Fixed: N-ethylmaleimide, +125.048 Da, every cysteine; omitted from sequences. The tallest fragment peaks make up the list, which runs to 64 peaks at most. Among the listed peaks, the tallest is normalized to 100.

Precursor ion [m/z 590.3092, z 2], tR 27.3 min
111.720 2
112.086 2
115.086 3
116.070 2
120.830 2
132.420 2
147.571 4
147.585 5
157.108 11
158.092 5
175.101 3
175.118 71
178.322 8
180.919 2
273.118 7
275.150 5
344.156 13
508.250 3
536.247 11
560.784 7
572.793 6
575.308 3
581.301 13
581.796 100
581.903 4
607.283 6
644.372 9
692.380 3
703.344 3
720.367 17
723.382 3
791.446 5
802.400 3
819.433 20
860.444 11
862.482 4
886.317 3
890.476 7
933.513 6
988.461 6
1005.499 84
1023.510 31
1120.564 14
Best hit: RYSEALVADR - almost certain, 99%
Modifications: none
Molecular formula: C50H82N16O17
Monoisotopic mass: 1178.6044 Da
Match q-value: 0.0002
Stretches of unproven order: S3-E4
Peaks accounted for:
111.720 2 unassigned
112.086 2 imm. R-NH3
115.086 3 unassigned
116.070 2 unassigned
120.830 2 unassigned
132.420 2 unassigned
147.571 4 unassigned
147.585 5 unassigned
157.108 11 y1-H2O
158.092 5 y1-NH3
175.101 3 unassigned
175.118 71 y1
178.322 8 unassigned
180.919 2 unassigned
273.118 7 y2-NH3
275.150 5 unassigned
344.156 13 y3-NH3
508.250 3 a4
536.247 11 b4
560.784 7 unassigned
572.793 6 unassigned
575.308 3 unassigned
581.301 13 prec-H2O^2+
581.796 100 prec-NH3^2+
581.903 4 unassigned
607.283 6 b5
644.372 9 y6
692.380 3 unassigned
703.344 3 b6-NH3
720.367 17 b6
723.382 3 unassigned
791.446 5 unassigned
802.400 3 unassigned
819.433 20 b7
860.444 11 y8
862.482 4 a8
886.317 3 unassigned
890.476 7 b8
933.513 6 unassigned
988.461 6 unassigned
1005.499 84 b9
1023.510 31 y9
1120.564 14 unassigned

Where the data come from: Organisms in this study: Yarrowia lipolytica and Rhodotorula toruloides. The sample: strain: IFO0880; material: cells; method: label-free data-dependent acquisition, Orbitrap Fusion Lumos. The protease used was trypsin. Fragmentation was done with HCD.